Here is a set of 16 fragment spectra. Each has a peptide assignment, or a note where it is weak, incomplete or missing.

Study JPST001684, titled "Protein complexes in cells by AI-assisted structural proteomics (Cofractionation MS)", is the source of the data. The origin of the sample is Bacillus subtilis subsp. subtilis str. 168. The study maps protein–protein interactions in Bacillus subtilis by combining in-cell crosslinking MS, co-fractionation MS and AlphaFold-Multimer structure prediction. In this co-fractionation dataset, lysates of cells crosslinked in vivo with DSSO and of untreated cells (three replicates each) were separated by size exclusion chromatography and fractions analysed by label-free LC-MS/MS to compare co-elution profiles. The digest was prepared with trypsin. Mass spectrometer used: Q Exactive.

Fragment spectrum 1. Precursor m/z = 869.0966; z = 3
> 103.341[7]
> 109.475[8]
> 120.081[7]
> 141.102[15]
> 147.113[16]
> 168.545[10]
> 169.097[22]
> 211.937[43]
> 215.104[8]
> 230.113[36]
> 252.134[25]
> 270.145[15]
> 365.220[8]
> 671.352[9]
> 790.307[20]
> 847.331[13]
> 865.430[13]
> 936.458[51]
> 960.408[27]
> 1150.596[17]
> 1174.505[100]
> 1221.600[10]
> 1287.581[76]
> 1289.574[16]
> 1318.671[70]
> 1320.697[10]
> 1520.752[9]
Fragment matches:
147.113,y1 +K
865.430,y7
936.458,y8 +A
1150.596,y10 +TL
1318.671,y12 +PA
790.307,b6
847.331,b7 +G
960.408,b8 +I
1174.505,b10 +VD
1287.581,b11 +L
141.102,int. PA-CO
169.097,int. PA
215.104,int. VD
252.134,int. PAT-H2O
270.145,int. PAT
120.081,imm(F)
What it could be:
* EERMEN(deam)GIVDLPATLAEALEEFK: 85%
Elemental formula: C113H181N27O41S | Monoisotopic mass: 2604.2629 Da | Error: +1.9 ppm | Observed mass: 2604.268 Da

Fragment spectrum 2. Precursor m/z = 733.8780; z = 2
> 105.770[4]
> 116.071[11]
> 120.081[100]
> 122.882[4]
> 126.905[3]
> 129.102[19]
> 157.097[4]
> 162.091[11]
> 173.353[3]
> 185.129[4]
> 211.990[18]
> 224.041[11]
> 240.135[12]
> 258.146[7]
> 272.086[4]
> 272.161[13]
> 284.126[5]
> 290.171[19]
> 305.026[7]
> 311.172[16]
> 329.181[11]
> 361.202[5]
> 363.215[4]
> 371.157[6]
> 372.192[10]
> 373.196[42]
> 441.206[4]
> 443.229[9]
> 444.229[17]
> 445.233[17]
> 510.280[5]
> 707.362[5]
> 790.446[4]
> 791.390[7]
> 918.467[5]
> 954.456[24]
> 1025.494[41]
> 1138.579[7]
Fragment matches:
791.390,y7
954.456,y8 +Y
1025.494,y9 +A
1138.579,y10 +I
157.097,b2 +GV
258.146,b3 +T
329.181,b4 +A
240.135,b3-H2O
311.172,b4-H2O
129.102,a2
272.161,int. VTA
What it could be:
* GVTAIAYE(me)TVSEGR: 20%
* GVTAIAYETVSE(me)GR: 20%
Observed mass: 1465.741 Da

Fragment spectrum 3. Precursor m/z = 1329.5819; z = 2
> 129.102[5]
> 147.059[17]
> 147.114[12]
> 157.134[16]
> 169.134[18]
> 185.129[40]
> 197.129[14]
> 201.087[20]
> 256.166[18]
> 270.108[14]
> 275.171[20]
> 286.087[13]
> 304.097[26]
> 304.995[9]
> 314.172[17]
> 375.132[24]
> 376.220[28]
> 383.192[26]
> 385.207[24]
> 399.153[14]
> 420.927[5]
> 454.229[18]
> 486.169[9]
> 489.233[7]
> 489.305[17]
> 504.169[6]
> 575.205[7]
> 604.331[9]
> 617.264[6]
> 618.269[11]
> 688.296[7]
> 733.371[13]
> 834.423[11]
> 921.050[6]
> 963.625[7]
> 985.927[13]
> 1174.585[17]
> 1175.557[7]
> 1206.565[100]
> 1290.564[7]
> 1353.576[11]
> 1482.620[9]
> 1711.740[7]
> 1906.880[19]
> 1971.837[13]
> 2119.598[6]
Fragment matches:
147.114,y1 +K
275.171,y3 +GA
376.220,y4 +T
489.305,y5 +I
604.331,y6 +D
733.371,y7 +E
834.423,y8 +T
1206.565,y11 +PGW[+31.9898]
1482.620,y13 +EM[+15.9949]
985.927,y17++
185.129,b2 +AL
256.166,b3 +A
385.207,b4 +E
688.296,b6 +C[+71.0371]E
129.102,y1-H2O
1906.880,y17-CH4SO
157.134,a2
169.134,int. PV-CO
197.129,int. PV
201.087,int. AE
286.087,int. EC[+71.0371]-H2O
304.097,int. EC[+71.0371]
314.172,int. LAE
375.132,int. AEC[+71.0371]
489.233,int. EPVY
What it could be:
* ALAEC[+71.0371]EPVYEEM[+15.9949]PGW[+31.9898]TEDITGAK: 40%
Observed mass: 2657.149 Da

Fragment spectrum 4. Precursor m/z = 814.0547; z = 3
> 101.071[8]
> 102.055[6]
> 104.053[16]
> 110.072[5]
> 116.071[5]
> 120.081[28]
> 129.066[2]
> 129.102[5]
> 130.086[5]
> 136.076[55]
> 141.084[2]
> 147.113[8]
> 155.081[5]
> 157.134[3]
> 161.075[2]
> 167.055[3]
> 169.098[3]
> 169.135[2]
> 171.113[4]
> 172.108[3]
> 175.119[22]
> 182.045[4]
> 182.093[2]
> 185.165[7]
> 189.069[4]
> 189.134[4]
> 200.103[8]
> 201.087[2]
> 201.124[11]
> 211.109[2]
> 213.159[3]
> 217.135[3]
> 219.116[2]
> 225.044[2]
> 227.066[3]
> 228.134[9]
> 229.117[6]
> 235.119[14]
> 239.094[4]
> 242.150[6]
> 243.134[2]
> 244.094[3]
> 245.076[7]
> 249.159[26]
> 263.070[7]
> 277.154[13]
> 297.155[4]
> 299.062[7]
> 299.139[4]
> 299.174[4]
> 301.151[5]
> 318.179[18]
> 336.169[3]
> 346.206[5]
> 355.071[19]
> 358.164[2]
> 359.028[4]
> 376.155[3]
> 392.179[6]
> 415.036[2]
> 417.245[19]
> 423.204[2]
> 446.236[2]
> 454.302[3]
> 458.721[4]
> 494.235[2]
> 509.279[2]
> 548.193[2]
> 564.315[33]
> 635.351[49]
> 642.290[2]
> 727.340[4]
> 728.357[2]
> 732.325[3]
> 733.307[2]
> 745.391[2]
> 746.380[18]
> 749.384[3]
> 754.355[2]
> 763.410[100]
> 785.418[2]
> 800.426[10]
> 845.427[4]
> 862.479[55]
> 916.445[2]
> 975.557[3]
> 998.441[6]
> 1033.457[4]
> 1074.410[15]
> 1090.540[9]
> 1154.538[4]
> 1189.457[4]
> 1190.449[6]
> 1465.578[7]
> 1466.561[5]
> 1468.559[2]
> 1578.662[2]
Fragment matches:
175.119,y1 +R
318.179,y2 +E(me)
417.245,y3 +V
564.315,y4 +F
635.351,y5 +A
763.410,y6 +Q
862.479,y7 +V
975.557,y8 +L
277.154,b2 +IY
392.179,b3 +D
727.340,b6 +PHT
1033.457,b8 +YE(me)
1465.578,b12
733.307,b12++
1578.662,b13 +L
301.151,y2-NH3
745.391,y6-H2O
746.380,y6-NH3
249.159,a2
161.075,int. GM-CO
172.108,int. QA-CO
185.165,int. LV-CO
189.069,int. GM
200.103,int. QA
201.087,int. E(me)G
201.124,int. DL-CO
213.159,int. LV
227.066,int. ED-H2O
228.134,int. VQ
229.117,int. DL
235.119,int. PH
243.134,int. VE(me)
245.076,int. ED
336.169,int. PHT
446.236,int. VQAF
642.290,int. PHTYE(me)
101.071,imm(Q)
102.055,imm(E)
104.053,imm(M)
110.072,imm(H)
120.081,imm(F)
136.076,imm(Y)
What it could be:
* IYDPHTYE(me)GMEDLVQAFVE(me)R: 75%
Observed mass: 2439.142 Da

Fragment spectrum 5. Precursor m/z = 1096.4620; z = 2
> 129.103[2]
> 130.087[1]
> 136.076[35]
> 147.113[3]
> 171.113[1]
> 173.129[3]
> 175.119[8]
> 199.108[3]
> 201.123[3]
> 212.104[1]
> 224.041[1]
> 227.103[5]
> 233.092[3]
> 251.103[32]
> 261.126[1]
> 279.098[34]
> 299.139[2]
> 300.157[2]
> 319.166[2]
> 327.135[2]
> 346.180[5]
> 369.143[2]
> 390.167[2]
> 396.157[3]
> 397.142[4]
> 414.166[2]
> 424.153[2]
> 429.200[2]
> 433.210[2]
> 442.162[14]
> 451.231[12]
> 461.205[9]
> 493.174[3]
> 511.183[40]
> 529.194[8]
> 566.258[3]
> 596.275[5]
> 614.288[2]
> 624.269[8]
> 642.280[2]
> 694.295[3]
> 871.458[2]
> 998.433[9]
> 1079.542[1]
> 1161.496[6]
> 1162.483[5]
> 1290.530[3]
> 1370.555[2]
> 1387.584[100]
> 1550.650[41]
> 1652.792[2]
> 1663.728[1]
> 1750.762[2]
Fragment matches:
175.119,y1 +R
451.231,y3 +FE
566.258,y4 +D
998.433,y8
1161.496,y9 +Y
1290.530,y10 +E
1387.584,y11 +P
694.295,y11++
1550.650,y12 +Y
1663.728,y13 +I
1750.762,y14 +S
279.098,b2 +DY
442.162,b3 +Y
529.194,b4 +S
642.280,b5 +I
1370.555,y11-NH3
424.153,b3-H2O
511.183,b4-H2O
624.269,b5-H2O
251.103,a2
414.166,a3
614.288,a5
173.129,int. SI-CO
199.108,int. PE-CO
201.123,int. SI
227.103,int. PE
261.126,int. YP
299.139,int. YY-CO
327.135,int. YY
390.167,int. YPE
136.076,imm(Y)
What it could be:
* DYYSIYPEYGTME(me)DFER: 80%
Observed mass: 2190.909 Da

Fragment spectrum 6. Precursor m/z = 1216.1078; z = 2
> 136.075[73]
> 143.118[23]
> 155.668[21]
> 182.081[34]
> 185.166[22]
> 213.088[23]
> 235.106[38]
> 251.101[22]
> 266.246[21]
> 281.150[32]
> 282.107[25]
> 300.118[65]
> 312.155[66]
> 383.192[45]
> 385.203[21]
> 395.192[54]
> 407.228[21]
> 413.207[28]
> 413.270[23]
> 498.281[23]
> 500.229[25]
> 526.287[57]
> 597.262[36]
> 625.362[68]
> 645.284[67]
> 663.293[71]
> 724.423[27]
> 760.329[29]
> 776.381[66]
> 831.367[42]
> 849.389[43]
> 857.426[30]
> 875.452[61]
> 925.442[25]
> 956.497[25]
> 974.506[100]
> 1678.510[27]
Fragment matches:
182.081,y1 +Y
281.150,y2 +V
251.101,b2 +YS
663.293,b6
776.381,b7 +I
875.452,b8 +V
974.506,b9 +V
645.284,b6-H2O
857.426,b8-H2O
956.497,b9-H2O
282.107,int. SPD-H2O
300.118,int. SPD
312.155,int. PVD
383.192,int. PVDA
526.287,int. PDSII
136.075,imm(Y)
What it could be:
* YSPDSIIVVLTNPVDAMTYAVY: 90%
Elemental formula: C112H171N23O35S | Monoisotopic mass: 2430.2029 Da | Error: -0.7 ppm | Observed mass: 2430.201 Da

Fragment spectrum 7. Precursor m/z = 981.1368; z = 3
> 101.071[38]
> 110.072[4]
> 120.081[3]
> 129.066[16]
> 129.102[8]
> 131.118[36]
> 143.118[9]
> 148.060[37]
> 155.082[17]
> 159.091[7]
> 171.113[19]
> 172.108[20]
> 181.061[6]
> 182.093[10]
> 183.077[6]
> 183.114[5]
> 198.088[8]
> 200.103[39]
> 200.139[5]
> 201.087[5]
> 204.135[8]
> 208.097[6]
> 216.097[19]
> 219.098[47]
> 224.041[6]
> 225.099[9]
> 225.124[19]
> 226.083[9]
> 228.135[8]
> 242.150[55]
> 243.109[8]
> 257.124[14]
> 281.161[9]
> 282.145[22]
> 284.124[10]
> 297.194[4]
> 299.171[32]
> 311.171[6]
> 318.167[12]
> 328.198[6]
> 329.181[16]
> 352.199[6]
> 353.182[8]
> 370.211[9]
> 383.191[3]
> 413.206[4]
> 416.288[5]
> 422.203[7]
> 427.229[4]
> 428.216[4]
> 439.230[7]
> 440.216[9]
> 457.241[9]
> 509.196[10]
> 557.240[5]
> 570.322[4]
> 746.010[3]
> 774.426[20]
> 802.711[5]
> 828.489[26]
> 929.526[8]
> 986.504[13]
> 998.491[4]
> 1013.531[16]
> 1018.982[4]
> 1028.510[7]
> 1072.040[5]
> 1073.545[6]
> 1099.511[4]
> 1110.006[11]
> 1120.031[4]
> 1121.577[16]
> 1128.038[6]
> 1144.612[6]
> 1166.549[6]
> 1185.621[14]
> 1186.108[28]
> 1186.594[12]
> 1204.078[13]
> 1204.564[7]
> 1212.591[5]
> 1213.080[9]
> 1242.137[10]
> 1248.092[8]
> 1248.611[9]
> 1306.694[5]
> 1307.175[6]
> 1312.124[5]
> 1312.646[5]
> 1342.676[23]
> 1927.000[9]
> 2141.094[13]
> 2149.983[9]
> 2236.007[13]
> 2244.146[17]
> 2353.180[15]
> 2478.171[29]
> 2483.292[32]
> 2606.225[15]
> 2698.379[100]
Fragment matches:
148.060,y1 +E
219.098,y2 +A
318.167,y3 +V
200.103,b2 +QA
299.171,b3 +V
370.211,b4 +A
457.241,b5 +S
1212.591,b23++
1248.092,b24++ +A
1312.124,b25++ +Q
201.087,y2-H2O
428.216,y4-H2O
182.093,b2-H2O
183.077,b2-NH3
281.161,b3-H2O
282.145,b3-NH3
352.199,b4-H2O
353.182,b4-NH3
439.230,b5-H2O
440.216,b5-NH3
2149.983,b20-NH3
1204.078,b23-NH3++
2478.171,b24-NH3
2606.225,b25-NH3
101.071,a1
172.108,a2
242.150,int. AVA
257.124,int. GAQ
329.181,int. AVAS
110.072,imm(H)
120.081,imm(F)
159.091,imm(W)
What it could be:
* QAVASFNQEGHAWALSHFANSIGAQVAE picked at isotope +1: 85%
Elemental formula: C130H190N38O41 | Monoisotopic mass: 2939.3951 Da | Observed mass: 2940.389 Da (M+1 peak)

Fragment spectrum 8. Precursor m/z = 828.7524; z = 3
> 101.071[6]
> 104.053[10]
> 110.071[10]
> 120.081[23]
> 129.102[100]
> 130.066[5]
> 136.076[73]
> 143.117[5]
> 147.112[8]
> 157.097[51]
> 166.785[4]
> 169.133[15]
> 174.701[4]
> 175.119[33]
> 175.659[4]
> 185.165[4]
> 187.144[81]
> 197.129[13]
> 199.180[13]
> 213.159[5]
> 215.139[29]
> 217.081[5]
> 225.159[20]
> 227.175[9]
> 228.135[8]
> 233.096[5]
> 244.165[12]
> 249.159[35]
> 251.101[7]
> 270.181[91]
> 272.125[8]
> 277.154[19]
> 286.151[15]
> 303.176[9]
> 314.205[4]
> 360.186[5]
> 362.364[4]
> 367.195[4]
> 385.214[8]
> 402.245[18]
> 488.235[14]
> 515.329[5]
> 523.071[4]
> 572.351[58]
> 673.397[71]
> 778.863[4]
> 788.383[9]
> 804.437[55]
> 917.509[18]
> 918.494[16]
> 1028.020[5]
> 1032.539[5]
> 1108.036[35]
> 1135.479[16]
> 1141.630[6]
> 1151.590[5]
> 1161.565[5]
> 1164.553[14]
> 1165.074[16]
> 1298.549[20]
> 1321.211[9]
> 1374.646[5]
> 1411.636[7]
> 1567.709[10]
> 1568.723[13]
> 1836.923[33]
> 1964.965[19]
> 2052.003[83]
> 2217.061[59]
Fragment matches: no assignments
What it could be: not identified
Observed mass: 2483.235 Da

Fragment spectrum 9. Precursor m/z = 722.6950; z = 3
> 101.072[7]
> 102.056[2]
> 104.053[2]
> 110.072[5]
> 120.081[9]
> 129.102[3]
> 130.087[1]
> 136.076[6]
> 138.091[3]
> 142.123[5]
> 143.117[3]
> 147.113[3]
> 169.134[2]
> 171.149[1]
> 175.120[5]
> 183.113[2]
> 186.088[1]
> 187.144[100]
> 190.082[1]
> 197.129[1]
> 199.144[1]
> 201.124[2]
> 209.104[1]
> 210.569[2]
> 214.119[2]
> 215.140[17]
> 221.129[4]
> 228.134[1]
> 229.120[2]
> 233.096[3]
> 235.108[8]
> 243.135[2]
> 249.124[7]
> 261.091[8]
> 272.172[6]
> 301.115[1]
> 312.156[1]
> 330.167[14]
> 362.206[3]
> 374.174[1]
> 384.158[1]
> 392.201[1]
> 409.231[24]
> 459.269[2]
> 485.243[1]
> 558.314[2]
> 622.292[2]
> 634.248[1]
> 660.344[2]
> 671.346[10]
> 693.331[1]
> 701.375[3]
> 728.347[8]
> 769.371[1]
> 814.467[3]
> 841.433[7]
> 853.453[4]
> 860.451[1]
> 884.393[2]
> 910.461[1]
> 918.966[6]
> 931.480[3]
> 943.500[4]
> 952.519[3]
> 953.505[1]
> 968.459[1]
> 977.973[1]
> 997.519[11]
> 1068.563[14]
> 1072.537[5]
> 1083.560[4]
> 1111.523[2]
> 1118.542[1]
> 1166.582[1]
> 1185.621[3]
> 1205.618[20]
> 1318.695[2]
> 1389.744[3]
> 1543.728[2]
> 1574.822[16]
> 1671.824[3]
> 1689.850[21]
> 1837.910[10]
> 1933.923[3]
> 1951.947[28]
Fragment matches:
175.120,y1 +R
272.172,y2 +P
409.231,y3 +H
728.347,y6 +GFD
841.433,y7 +L
997.519,y9 +GV
1068.563,y10 +A
1205.618,y11 +H
1318.695,y12 +L
1389.744,y13 +A
1574.822,y15 +GQ
1689.850,y16 +N(deam)
918.966,y17++ +F
1951.947,y18 +D
215.140,b2 +TI
330.167,b3 +D
392.201,y3-NH3
1671.824,y16-H2O
1933.923,y18-H2O
197.129,b2-H2O
312.156,b3-H2O
187.144,a2
186.088,int. GQ
201.124,int. ID-CO
209.104,int. HA
228.134,int. AGV
229.120,int. ID
301.115,int. N(deam)GQ
101.072,imm(Q)
110.072,imm(H)
120.081,imm(F)
What it could be:
* TIDFN(deam)GQALHAGVLGFDHPR: 95%
Elemental formula: C97H144N28O29 | Monoisotopic mass: 2165.0654 Da | Error: -1.0 ppm | Observed mass: 2165.063 Da

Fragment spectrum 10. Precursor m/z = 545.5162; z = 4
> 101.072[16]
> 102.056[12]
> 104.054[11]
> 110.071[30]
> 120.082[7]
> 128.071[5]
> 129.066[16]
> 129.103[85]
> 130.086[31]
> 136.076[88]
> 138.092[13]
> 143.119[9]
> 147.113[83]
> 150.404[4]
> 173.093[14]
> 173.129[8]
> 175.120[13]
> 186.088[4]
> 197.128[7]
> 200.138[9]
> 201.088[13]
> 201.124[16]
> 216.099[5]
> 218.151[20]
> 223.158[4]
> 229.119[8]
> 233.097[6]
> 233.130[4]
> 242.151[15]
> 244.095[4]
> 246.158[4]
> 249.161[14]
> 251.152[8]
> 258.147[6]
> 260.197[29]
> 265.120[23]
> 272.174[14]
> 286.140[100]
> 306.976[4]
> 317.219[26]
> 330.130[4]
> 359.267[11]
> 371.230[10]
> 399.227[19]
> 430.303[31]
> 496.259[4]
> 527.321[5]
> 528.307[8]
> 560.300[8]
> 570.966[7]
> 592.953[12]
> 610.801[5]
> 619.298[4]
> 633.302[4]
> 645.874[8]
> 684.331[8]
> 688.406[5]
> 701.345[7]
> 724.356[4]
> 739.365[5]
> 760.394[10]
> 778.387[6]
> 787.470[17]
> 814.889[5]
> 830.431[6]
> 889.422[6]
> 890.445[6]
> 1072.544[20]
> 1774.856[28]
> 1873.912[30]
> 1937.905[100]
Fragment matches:
147.113,y1 +K
218.151,y2 +A
317.219,y3 +V
560.300,y5 +NE
688.406,y6 +K
787.470,y7 +V
610.801,y11++
1774.856,y16
1937.905,y17 +Y
684.331,y18+++ +I
129.066,b2 +GA
242.151,b3 +I
129.103,y1-H2O
130.086,y1-NH3
200.138,y2-H2O
201.124,y2-NH3
814.889,y15-NH3++
1873.912,y17-CH4SO
101.072,a2
216.099,int. NE-CO
229.119,int. EV
244.095,int. NE
102.056,imm(E)
104.054,imm(M)
136.076,imm(Y)
What it could be:
* GAIYEGRPN(deam)GM(ox)NDVKNEVAK: 90%
Elemental formula: C91H147N27O33S | Monoisotopic mass: 2178.0375 Da | Error: -0.8 ppm | Observed mass: 2178.036 Da

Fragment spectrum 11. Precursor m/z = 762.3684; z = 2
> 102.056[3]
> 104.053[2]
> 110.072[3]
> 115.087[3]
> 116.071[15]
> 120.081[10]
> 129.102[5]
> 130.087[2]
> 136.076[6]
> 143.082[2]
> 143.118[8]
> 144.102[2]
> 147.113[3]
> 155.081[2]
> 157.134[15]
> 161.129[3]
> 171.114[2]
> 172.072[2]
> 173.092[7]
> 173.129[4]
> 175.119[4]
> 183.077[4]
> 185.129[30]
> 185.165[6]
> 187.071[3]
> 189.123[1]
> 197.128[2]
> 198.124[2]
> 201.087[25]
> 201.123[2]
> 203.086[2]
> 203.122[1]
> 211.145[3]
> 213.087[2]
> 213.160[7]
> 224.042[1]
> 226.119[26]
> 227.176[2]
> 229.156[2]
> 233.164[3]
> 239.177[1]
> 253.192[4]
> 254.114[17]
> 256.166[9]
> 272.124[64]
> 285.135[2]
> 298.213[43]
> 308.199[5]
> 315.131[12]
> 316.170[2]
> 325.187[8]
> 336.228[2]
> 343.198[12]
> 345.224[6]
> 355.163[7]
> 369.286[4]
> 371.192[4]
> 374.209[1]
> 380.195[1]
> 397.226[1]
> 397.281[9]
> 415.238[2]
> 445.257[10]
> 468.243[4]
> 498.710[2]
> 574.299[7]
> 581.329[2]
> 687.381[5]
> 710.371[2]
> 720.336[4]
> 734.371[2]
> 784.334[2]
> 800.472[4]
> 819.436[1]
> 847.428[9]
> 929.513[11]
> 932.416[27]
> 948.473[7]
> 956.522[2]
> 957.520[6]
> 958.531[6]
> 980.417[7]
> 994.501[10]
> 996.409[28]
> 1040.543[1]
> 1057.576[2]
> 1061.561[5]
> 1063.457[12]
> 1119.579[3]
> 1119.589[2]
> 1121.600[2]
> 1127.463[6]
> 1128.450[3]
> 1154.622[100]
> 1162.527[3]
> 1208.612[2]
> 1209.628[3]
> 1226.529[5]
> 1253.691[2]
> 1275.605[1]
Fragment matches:
175.119,y1 +R
784.334,y6
996.409,y8 +PD
498.710,y8++
1127.463,y9 +M
1226.529,y10 +V
185.129,b2 +AI
298.213,b3 +L
397.281,b4 +V
720.336,y6-CH4SO
932.416,y8-CH4SO
1063.457,y9-CH4SO
1162.527,y10-CH4SO
1275.605,y11-CH4SO
157.134,a2
369.286,a4
104.053,imm(M)
What it could be:
* AILVMPDTMSM(ox)E(me)R: 45%
* AILVMPDTM(ox)SME(me)R: 40%
Observed mass: 1522.722 Da

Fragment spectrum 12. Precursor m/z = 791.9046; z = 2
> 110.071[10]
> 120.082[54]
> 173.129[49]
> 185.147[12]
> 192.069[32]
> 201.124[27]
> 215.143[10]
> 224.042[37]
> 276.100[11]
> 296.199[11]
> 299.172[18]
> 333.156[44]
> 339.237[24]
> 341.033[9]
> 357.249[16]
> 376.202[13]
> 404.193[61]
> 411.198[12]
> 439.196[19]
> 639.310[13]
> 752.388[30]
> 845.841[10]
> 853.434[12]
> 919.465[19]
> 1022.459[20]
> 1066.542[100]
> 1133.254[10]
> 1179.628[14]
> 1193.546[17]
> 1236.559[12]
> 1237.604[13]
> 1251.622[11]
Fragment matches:
919.465,y7
1066.542,y8 +F
1179.628,y9 +I
333.156,b3 +FAN
404.193,b4 +A
299.172,int. NAI
120.082,imm(F)
What it could be:
* FANAIFEPLW(kyn)TNR: 35%
Observed mass: 1581.795 Da

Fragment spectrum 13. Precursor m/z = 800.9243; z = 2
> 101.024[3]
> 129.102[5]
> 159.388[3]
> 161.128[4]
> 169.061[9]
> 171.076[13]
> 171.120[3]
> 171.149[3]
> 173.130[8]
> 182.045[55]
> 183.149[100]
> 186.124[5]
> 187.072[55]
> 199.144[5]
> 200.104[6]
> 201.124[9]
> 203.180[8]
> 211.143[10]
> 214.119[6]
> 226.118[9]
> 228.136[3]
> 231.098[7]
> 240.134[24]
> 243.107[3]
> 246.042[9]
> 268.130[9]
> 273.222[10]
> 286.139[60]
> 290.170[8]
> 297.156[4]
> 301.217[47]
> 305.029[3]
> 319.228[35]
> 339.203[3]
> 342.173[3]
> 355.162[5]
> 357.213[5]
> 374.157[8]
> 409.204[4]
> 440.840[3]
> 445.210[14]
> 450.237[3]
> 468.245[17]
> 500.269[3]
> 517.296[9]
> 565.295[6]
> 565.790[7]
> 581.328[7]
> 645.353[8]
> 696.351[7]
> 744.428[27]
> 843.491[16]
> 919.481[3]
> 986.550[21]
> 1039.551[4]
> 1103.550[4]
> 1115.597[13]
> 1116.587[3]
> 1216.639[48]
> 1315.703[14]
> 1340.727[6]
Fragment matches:
290.170,y2 +E(me)K
517.296,y4 +NI
645.353,y5 +Q
744.428,y6 +V
843.491,y7 +V
986.550,y8 +E(me)
1115.597,y9 +E
1216.639,y10 +T
1315.703,y11 +V
187.072,b2 +EG
286.139,b3 +V
129.102,y1-H2O
500.269,y4-NH3
169.061,b2-H2O
268.130,b3-H2O
468.245,b5-H2O
357.213,int. GVVT
374.157,int. TEE(me)
What it could be:
* EGVVTEE(me)VVQNIE(me)K: 90%
Elemental formula: C69H117N17O26 | Monoisotopic mass: 1599.8356 Da | Error: -0.9 ppm | Observed mass: 1599.834 Da

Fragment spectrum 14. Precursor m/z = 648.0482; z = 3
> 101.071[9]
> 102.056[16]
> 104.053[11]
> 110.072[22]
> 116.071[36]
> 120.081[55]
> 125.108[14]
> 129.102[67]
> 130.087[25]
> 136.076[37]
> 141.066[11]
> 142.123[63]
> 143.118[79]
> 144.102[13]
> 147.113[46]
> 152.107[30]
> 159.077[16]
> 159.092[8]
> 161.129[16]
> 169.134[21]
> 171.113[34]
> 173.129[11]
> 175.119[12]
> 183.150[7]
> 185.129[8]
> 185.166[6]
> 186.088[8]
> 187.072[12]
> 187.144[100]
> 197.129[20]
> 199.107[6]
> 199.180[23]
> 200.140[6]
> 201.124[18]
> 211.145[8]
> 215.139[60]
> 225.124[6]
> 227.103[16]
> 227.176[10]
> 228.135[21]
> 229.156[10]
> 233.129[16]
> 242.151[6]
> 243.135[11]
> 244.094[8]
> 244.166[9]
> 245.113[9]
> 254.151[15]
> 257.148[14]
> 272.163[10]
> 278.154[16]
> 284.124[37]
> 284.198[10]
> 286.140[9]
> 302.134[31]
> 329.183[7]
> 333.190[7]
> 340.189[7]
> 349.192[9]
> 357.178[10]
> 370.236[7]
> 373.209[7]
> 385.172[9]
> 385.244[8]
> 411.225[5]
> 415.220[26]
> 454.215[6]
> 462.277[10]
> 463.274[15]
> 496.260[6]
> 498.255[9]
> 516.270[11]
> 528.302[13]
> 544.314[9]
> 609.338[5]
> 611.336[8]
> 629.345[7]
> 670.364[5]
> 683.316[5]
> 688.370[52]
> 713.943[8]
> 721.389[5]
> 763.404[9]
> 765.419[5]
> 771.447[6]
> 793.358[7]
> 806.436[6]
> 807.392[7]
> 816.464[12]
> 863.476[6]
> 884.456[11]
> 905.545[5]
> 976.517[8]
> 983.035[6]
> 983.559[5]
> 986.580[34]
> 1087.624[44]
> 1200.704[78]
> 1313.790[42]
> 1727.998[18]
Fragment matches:
147.113,y1 +K
278.154,y2 +M
349.192,y3 +A
462.277,y4 +L
688.370,y6 +PE
816.464,y7 +K
986.580,y9 +GI
1087.624,y10 +T
544.314,y10++
1200.704,y11 +I
1313.790,y12 +I
713.943,y13++ +L
1727.998,y16 +GTE(me)
215.139,b2 +LT
272.163,b3 +G
373.209,b4 +T
516.270,b5 +E(me)
629.345,b6 +L
129.102,y1-H2O
130.087,y1-NH3
670.364,y6-H2O
197.129,b2-H2O
254.151,b3-H2O
498.255,b5-H2O
611.336,b6-H2O
187.144,a2
244.166,a3
284.124,int. GTE(me)-H2O
302.134,int. GTE(me)
340.189,int. PEL
370.236,int. E(me)LI
385.244,int. IITG
411.225,int. PELA
415.220,int. GTE(me)L
102.056,imm(E)
104.053,imm(M)
What it could be:
* LTGTE(me)LIITGIKPELAMK: 90%
Elemental formula: C88H156N20O26S | Monoisotopic mass: 1941.1220 Da | Error: +0.4 ppm | Observed mass: 1941.123 Da

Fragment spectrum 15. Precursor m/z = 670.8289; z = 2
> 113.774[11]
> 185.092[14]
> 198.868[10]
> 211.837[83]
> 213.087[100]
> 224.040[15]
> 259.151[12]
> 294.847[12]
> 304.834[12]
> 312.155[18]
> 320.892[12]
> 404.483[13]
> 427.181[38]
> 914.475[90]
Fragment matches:
914.475,y9
213.087,b2 +PD
312.155,b3 +V
427.181,b4 +D
185.092,a2
What it could be:
* PDVDPVGSC[+71.0371]VGPK: 80%
Observed mass: 1339.643 Da

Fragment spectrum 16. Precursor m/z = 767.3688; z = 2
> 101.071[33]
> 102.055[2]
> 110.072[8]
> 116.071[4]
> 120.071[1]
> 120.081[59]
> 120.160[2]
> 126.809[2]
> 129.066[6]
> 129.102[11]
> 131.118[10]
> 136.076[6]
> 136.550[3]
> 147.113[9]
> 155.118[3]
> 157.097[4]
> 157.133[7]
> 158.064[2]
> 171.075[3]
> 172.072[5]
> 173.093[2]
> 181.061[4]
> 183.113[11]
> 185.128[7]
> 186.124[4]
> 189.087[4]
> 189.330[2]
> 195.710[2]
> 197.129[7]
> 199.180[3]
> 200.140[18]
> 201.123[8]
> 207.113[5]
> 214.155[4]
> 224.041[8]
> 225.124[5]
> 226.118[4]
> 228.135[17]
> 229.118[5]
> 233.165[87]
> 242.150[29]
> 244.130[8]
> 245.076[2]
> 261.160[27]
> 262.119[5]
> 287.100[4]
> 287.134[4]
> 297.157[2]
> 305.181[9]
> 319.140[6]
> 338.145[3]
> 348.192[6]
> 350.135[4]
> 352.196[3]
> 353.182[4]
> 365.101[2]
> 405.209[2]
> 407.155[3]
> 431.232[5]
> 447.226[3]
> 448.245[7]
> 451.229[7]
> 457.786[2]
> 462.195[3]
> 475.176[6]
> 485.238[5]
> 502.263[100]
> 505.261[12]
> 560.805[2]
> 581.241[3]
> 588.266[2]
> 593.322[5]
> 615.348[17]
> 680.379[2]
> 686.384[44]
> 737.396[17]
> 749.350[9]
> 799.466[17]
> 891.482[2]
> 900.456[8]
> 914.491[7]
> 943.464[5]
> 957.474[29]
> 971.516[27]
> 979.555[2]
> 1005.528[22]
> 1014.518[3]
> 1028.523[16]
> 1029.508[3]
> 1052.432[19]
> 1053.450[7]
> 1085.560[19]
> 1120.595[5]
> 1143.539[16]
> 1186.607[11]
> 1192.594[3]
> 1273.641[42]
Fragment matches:
680.379,y6
737.396,y7 +G
900.456,y8 +Y
957.474,y9 +G
1028.523,y10 +A
1143.539,y11 +D
157.097,b2 +VG
244.130,b3 +S
226.118,b3-H2O
129.102,a2
120.081,imm(F)
136.076,imm(Y)
What it could be:
* VGSFDAGYGSGYLAR(me): 70%
Observed mass: 1532.723 Da